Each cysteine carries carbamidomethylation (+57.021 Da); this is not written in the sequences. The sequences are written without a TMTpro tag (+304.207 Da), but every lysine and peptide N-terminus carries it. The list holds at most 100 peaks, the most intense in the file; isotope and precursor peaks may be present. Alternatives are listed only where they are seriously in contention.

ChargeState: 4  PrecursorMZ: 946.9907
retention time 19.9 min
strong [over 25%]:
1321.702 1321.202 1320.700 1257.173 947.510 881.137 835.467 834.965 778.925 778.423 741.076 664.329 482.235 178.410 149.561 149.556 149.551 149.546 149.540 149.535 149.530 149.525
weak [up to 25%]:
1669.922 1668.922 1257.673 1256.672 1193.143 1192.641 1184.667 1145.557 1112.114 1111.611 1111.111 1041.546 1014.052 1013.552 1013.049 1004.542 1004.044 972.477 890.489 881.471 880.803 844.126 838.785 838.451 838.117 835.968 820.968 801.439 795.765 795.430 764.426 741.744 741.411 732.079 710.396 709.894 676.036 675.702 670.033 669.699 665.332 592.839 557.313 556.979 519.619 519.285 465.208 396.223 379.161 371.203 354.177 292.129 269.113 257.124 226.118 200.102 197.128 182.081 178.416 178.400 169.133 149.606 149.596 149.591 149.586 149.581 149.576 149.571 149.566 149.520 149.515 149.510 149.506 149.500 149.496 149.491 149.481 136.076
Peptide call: RPLEQQQPHHIPTSAPVYQQPQQQPVAQSY, probability 90%
Mods: only the fixed ones
Chemical formula: C162[13C]7H259N47[15N]2O50
Explained intensity: 52%
Protein's organism: Homo sapiens
Peptide ends: one end was not made by the enzyme
Matched peaks:
* 182.081 = y1
* 269.113 = y2
* 664.329 = y6
* 1145.557 = y10
* 1184.667 = b7
* 592.839 = b7(2+)
* 709.894 = b9(2+)
* 778.423 = b10(2+)
* 519.285 = b10(3+)
* 1668.922 = b11
* 834.965 = b11(2+)
* 556.979 = b11(3+)
* 1013.049 = b15(2+)
* 675.702 = b15(3+)
* 1111.111 = b17(2+)
* 741.076 = b17(3+)
* 1192.641 = b18(2+)
* 795.430 = b18(3+)
* 1256.672 = b19(2+)
* 838.117 = b19(3+)
* 1320.700 = b20(2+)
* 880.803 = b20(3+)
* 379.161 = y3-H2O
* 1004.044 = b15-H2O(2+)
* 354.177 = QQP internal
* 396.223 = QPVA internal
* 482.235 = QQQP internal
* 136.076 = Y immonium
* 519.619 = b10(3+)+i
* 557.313 = b11(3+)+i
* 665.332 = y6+i
* 676.036 = b15(3+)+i
* 710.396 = b9(2+)+i
* 741.411 = b17(3+)+i
* 741.744 = b17(3+)+2i
* 778.925 = b10(2+)+i
* 795.765 = b18(3+)+i
* 835.467 = b11(2+)+i
* 835.968 = b11(2+)+2i
* 838.451 = b19(3+)+i
* 838.785 = b19(3+)+2i
* 881.137 = b20(3+)+i
* 881.471 = b20(3+)+2i
* 1004.542 = b15-H2O(2+)+i
* 1013.552 = b15(2+)+i
* 1014.052 = b15(2+)+2i
* 1111.611 = b17(2+)+i
* 1112.114 = b17(2+)+2i
* 1193.143 = b18(2+)+i
* 1257.173 = b19(2+)+i
* 1257.673 = b19(2+)+2i
* 1321.202 = b20(2+)+i
* 1321.702 = b20(2+)+2i
* 1669.922 = b11+i

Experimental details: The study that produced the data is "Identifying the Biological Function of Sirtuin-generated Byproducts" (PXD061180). Sample source (organism): Homo sapiens. Sample details: strain: HCT116; material: cell lysate; extract: soluble fraction after 48-58 °C heat gradient; multiplexed treatments: water control, O-acetyl-ADP-ribose, ADP-ribose, nicotinamide, NAD, AMP (1 mM each). Protease used: trypsin. Which instrument and fragmentation? Orbitrap Fusion Lumos and HCD.